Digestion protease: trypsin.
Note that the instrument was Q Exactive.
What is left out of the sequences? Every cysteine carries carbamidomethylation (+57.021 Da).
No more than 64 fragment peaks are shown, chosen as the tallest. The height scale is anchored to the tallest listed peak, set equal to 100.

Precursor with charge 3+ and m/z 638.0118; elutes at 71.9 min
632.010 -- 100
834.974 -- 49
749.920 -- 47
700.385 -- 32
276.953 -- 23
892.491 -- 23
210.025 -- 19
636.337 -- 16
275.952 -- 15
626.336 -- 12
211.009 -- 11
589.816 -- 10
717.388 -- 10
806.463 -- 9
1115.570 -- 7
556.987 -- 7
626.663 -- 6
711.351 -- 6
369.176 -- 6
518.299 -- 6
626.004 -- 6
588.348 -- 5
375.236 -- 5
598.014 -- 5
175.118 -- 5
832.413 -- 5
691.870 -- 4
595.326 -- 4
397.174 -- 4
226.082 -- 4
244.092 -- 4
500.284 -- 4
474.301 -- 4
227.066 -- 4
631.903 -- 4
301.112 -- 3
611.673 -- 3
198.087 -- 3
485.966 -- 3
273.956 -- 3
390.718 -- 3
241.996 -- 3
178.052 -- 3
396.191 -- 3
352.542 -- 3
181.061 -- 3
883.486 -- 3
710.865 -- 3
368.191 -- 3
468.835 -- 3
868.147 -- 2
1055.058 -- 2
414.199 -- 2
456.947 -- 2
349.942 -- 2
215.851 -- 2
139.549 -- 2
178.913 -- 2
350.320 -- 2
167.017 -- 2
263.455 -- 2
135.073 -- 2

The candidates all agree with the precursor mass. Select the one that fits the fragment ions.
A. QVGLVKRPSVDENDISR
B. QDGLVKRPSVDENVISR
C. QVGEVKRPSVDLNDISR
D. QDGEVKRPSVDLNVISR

B, i.e. QDGLVKRPSVDENVISR. Matches (b and y ions) = 3 for A, 16 for B, 10 for C and 9 for D.

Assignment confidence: firm
Assigned peaks:
175.118: y1
226.082: b2-H2O
227.066: b2-NH3
244.092: b2
301.112: b3
375.236: y3
390.718: b7-NH3^2
396.191: b4-H2O
397.174: b4-NH3
414.199: b4
474.301: y4
556.987: y15^3
588.348: y5
589.816: b11-NH3^2
595.326: y16^3
632.010: parent-H2O^3
636.337: y11^2
691.870: y12-NH3^2
700.385: y12^2
710.865: b13-H2O^2
711.351: b13-NH3^2
717.388: y6
749.920: y13^2
806.463: y14^2
832.413: y7
834.974: y15^2
883.486: y16-H2O^2
892.491: y16^2
1115.570: y10